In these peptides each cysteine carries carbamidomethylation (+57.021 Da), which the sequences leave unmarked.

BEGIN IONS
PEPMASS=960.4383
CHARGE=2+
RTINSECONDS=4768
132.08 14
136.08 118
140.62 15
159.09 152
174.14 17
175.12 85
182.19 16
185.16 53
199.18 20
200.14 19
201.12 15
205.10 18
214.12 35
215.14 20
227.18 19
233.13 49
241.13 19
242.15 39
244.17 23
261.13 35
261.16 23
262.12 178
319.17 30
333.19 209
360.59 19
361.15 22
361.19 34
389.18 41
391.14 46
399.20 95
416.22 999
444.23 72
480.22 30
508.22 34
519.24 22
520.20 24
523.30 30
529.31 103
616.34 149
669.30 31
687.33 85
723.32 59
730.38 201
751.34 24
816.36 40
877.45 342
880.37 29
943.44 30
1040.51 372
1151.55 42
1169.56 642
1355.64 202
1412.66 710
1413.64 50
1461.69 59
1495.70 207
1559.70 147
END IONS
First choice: FGGVM(+15.99)GWEYFNSLPGSR (99%)
Modified residues: oxidation on M5 | Formula: C88H122N22O25S | Calculated monoisotopic mass: 1918.8672 Da | Mass error: -2.7 ppm | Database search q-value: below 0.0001 | Residues the ladder does not order: F1-G2, G15-S16
Fragment ions:
y4 416.22
y12 1412.66
y10 1169.56
y9 1040.51
y8 877.45
y13-64 1495.70
y11 1355.64
y7 730.38
b3 262.12
imm(W) 159.09
y6 616.34
y13 1559.70
imm(Y) 136.08
y5 529.31
y4-17 399.20
y1 175.12
b5-64 444.23
internal M(+15.99)GW 391.14
y10-18 1151.55
internal GGV 214.12
b5 508.22
y3 319.17
b8 880.37
b2 205.10
internal SL 201.12

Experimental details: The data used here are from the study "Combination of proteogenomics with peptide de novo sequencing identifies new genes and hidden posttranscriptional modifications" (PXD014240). Source organism: Sordaria macrospora. The sample: strain: R19027 (wild type); genotype: wild type; genome: PRJNA391581; material: mycelium; time: 7 days; medium: BMM liquid medium; method: trypsin digestion, pH 8. The proteins were cleaved with trypsin.